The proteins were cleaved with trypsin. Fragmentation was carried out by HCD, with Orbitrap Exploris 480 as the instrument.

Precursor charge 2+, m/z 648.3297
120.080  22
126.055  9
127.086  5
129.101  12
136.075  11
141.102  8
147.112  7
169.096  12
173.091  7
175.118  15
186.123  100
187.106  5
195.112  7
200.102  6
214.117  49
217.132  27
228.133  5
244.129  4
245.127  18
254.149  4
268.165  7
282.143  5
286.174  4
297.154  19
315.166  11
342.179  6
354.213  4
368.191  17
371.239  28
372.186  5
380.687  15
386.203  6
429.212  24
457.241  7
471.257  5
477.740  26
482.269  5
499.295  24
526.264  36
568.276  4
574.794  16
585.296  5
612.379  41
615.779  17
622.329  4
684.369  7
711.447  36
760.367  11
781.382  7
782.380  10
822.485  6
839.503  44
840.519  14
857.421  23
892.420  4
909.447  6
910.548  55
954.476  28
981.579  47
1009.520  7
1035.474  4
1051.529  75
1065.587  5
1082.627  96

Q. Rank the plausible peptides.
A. FPPPPPPYGGGGR
ID confidence: very strong

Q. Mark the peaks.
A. 1051.529 y11 | 526.264 y11++ | 954.476 y10 | 217.132 a2 | 477.740 y10++ | 429.212 y9++ | 857.421 y9 | 120.080 F immonium | 245.127 b2 | 574.794 y12++ | 380.687 y8++ | 175.118 y1 | 136.075 Y immonium | 760.367 y8 | 342.179 b3

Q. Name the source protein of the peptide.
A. C3H1-type domain-containing protein (CELE_Y53G8AR.9, Q9N3F7), residues 211 to 223.

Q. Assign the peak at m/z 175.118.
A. m/z 175.118 is due to y1, that is, the last residue (R), charge 1+.

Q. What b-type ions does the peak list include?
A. b2 and b3.